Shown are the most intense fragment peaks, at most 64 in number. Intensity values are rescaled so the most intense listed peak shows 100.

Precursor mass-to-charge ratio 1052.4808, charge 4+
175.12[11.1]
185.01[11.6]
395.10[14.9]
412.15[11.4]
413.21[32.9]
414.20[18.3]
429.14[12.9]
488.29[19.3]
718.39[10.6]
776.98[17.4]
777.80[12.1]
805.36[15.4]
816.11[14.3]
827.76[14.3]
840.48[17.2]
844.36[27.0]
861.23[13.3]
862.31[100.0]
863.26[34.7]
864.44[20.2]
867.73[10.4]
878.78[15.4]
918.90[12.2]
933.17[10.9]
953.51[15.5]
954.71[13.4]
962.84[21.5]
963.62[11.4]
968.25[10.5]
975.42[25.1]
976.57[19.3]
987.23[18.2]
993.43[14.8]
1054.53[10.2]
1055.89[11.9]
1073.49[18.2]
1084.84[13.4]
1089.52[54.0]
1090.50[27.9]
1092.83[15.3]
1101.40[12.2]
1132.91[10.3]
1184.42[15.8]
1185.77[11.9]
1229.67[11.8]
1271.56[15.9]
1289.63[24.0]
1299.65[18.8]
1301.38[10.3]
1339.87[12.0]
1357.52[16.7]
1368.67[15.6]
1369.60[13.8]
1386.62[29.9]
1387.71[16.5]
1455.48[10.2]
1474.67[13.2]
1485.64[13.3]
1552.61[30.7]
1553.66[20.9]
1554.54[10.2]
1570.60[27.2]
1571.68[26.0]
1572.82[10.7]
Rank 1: FQHPNTDM[Oxidation]LQEKPSSPSPM[Oxidation]PSSTPS[Phospho]PSLNLGSTEEAIR (50%); else FQHPNTDM[Oxidation]LQEKPSSPSPM[Oxidation]PSST[Phospho]PSPSLNLGSTEEAIR (20%); else FQHPNTDM[Oxidation]LQEKPSSPSPM[Oxidation]PSS[Phospho]TPSPSLNLGSTEEAIR (5%); else FQHPNTDM[Oxidation]LQEKPSSPSPM[Oxidation]PS[Phospho]STPSPSLNLGSTEEAIR (5%); else anything else (20%)
The doubt is over which residue is modified.
Marked peaks under the best match: 175.12 [y1]; 395.10 [b3-H2O]; 413.21 [b3]; 488.29 [y4]; 718.39 [y6]; 776.98 [y15-H3PO4++]; 805.36 [y7]; 844.36 [y8-H2O]; 862.31 [y8]; 863.26 [y8 iso1]; 878.78 [b15++]; 975.42 [y9]; 976.57 [y9 iso1]; 987.23 [b8]; 1089.52 [y10]; 1090.50 [y10 iso1]; 1092.83 [b19++]; 1271.56 [y12-H2O]; 1289.63 [y12]; 1357.52 [b11]; 1368.67 [y13-H2O]; 1386.62 [y13]; 1387.71 [y13 iso1]; 1485.64 [b12]; 1552.61 [y15-H3PO4]; 1553.66 [y14]; 1554.54 [y14 iso1]

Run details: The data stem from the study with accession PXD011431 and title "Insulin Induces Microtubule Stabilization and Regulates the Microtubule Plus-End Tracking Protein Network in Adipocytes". Species listed for the study: Rattus norvegicus and Mus musculus. The study asks how insulin regulates microtubules and the plus-end tracking protein network, centred on CLASP2 and G2L1, in 3T3-L1 adipocytes. Targeted phosphoproteomics of immunoprecipitated proteins in insulin-treated versus untreated cells, and G2L1 interactome studies, were done by gel-based LC-MS. Fragment m/z values are accurate only to about 0.5.